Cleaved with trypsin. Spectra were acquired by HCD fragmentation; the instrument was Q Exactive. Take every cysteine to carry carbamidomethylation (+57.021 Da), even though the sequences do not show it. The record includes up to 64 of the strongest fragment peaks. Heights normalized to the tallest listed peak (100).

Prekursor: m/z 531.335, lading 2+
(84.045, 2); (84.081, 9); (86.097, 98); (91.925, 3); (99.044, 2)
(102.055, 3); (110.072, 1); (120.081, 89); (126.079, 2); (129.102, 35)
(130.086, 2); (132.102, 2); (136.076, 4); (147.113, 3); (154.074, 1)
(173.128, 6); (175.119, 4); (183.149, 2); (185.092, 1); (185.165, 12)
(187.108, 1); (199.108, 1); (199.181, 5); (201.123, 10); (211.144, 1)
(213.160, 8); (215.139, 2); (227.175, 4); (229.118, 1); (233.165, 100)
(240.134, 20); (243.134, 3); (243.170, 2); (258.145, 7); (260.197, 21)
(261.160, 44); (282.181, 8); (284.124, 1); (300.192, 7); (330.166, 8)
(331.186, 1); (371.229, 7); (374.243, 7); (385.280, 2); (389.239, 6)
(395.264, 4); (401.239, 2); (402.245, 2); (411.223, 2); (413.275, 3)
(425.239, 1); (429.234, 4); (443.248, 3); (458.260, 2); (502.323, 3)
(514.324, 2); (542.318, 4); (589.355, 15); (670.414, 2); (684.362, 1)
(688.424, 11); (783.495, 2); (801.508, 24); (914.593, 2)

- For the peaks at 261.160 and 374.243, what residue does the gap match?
  The observed gap, 113.083, agrees with the residue mass of leucine or isoleucine (L/I), 113.084.

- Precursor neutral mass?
  M = (m/z − 1.00728) × 2 = 1060.655 Da.

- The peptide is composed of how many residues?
  Length: 9 residues.

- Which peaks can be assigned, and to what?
  84.05 -> immonium E-H2O; 84.08 -> immonium K-NH3; 86.10 -> immonium L/I; 102.06 -> immonium E; 120.08 -> immonium F; 132.10 -> y1; 173.13 -> SL-CO internal; 185.17 -> LV-CO internal; 187.11 -> VS internal; 199.18 -> IL-CO internal; 201.12 -> SL internal; 213.16 -> LV internal; 215.14 -> LE-CO internal; 227.18 -> IL internal; 233.17 -> a2; 240.13 -> EK-H2O internal; 243.13 -> LE internal; 243.17 -> y2-NH3; 258.15 -> EK internal; 260.20 -> y2; 261.16 -> b2; 282.18 -> LVS-H2O internal; 300.19 -> LVS internal; 330.17 -> SLE internal; 371.23 -> y3-H2O; 374.24 -> b3; 389.24 -> y3; 413.28 -> ILVS internal; 429.23 -> VSLE internal; 458.26 -> SLEK internal; 502.32 -> y4; 589.36 -> y5; 670.41 -> y6-H2O; 688.42 -> y6; 783.50 -> y7-H2O; 801.51 -> y7; 914.59 -> y8

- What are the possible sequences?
  FILVSLEKI, probability 0.99

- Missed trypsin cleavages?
  The enzyme failed to cut after K8, giving a count of 1.